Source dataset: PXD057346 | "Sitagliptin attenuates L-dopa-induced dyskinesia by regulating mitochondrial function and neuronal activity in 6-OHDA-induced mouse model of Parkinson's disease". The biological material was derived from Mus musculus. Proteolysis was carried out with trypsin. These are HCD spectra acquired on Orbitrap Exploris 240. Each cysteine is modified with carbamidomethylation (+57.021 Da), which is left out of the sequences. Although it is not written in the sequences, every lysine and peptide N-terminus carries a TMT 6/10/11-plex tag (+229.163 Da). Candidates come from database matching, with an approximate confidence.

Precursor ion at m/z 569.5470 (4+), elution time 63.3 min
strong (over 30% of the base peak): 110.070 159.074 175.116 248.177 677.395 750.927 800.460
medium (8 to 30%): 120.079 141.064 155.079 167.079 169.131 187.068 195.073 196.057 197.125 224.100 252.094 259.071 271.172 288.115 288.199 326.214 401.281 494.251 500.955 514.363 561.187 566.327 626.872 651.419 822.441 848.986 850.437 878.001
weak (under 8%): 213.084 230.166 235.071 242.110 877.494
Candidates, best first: {"TGEM[Oxidation]SGPVFTDSGIHIILR": "90%"}
Modifications: oxidation on M4
Formula: C97[13C]4H164N25[15N]O31S
Calculated monoisotopic mass: 2274.1881 Da
Precursor mass error: -12.8 ppm
Explained intensity: 30%
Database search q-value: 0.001
Source protein: Peptidyl-prolyl cis-trans isomerase NIMA-interacting 1 (Pin1, Q9QUR7)
Residues: 145-163
Annotation:
immonium H 110.070
immonium F 120.079
y1 175.116
int(SGP-H2O) 224.100
cleaved tag 230.166
int(SGP) 242.110
y2-NH3 271.172
y2 288.199
y5^2 326.214
y3 401.281
y4 514.363
y5 651.419